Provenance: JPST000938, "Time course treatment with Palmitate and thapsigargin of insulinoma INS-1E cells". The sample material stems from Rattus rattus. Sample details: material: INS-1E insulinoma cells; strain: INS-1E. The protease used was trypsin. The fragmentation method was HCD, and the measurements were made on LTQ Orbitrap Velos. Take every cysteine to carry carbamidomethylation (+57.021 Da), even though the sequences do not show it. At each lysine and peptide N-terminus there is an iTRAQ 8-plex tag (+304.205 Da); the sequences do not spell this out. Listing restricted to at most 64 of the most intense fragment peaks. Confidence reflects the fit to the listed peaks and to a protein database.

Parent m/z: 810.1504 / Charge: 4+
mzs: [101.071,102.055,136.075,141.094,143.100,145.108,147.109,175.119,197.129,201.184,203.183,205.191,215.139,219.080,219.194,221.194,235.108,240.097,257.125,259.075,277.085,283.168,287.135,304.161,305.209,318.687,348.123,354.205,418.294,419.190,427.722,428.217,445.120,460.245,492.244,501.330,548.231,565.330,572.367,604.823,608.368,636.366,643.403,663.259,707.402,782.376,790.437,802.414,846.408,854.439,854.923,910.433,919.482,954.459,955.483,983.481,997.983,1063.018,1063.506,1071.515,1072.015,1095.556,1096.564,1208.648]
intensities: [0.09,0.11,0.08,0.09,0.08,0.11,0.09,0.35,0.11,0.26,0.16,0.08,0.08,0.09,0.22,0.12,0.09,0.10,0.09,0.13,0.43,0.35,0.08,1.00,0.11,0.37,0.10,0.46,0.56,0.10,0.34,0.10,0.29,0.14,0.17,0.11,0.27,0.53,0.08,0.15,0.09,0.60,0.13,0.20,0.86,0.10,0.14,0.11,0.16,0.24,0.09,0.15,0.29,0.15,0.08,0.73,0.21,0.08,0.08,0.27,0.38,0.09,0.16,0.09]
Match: LM(+15.99)AAM(+15.99)EIFSAQQQEDIKDEDER (confidence 99%)
Chemical formula: C122[13C]14H221N35[15N]2O49S2; Matched intensity: 72%; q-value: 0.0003; Observed mass: 3236.572 Da; Residues whose order the peaks leave open: A10-Q11, Q12-D15
Peak assignments: {"imm Q": 101.07, "imm E": 102.06, "y1": 175.12, "int. M(+15.99)A": 219.08, "int. FS": 235.11, "int. QQ": 257.13, "int. M(+15.99)E-H2O": 259.08, "int. M(+15.99)E": 277.09, "y2-NH3": 287.14, "y2": 304.16, "whole tag": 305.21, "int. AM(+15.99)E": 348.12, "b1": 418.29, "y3": 419.19, "b2-CH4SO": 501.33, "y4": 548.23, "b2": 565.33, "b3-CH4SO": 572.37, "y7 2+": 604.82, "a3": 608.37, "b3": 636.37, "b4-CH4SO": 643.40, "y5": 663.26, "b4": 707.40, "y10-NH3 2+": 782.38, "b5-CH4SO": 790.44, "y11-NH3 2+": 846.41, "b5": 854.44, "y11 2+": 854.92, "y12-NH3 2+": 910.43, "b6-CH4SO": 919.48, "y13 2+": 954.46, "a6": 955.48, "b6": 983.48, "y14 2+": 997.98, "y15-NH3 2+": 1063.02, "y15-NH3 2+ M+1": 1063.51, "y15 2+": 1071.52, "y15 2+ M+1": 1072.02, "y6": 1095.56, "b7": 1096.56, "y7": 1208.65}